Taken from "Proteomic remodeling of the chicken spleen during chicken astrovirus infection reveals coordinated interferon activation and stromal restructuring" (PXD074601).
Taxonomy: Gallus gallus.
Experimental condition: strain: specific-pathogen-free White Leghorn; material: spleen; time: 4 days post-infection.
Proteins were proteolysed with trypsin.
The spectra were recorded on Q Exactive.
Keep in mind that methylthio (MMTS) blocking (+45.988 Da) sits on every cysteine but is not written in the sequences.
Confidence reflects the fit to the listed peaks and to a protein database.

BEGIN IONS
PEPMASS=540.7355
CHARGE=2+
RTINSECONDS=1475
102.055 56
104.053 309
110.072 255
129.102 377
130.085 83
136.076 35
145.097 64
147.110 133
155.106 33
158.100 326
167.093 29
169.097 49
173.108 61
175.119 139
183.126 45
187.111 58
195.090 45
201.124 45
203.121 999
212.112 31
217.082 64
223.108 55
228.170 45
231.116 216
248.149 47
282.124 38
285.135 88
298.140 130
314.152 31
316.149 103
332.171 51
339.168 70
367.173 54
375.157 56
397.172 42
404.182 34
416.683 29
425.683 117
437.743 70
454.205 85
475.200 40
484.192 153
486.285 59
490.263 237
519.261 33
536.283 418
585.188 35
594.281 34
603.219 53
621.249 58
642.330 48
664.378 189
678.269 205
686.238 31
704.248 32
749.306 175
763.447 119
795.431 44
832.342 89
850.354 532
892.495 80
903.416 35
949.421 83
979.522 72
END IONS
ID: MVTAGHSCTK (prob. 99%)
Mods: only the fixed ones
Molecular formula: C42H73N13O14S3
Monoisotopic mass: 1079.4562 Da
Precursor mass error: +0.2 ppm
Share of listed intensity explained: 51%
Cleavages seen: 6 of 9
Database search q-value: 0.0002
Observed mass: 1079.456 Da
Residues whose order the peaks leave open: S7-K10
Fragment annotation: y4 at 484.192, y5 +H at 621.249, y6 +G at 678.269, y7 +A at 749.306, y7++ at 375.157, y8 +T at 850.354, y8++ at 425.683, y9 +V at 949.421, b2 +MV at 231.116, y1-H2O at 129.102, y1-NH3 at 130.085, y8-H2O at 832.342, b3-H2O at 314.152, a2 at 203.121, int VT at 201.124, int TAGH at 367.173, immonium M at 104.053, immonium H at 110.072
Looks chimeric with: VSEVKPTYR, charge 2, m/z 539.80; its peaks: y1 at 175.119, b3 at 316.149, y4 at 536.283, y5 at 664.378, y6 at 763.447, y7 at 892.495, y8 at 979.522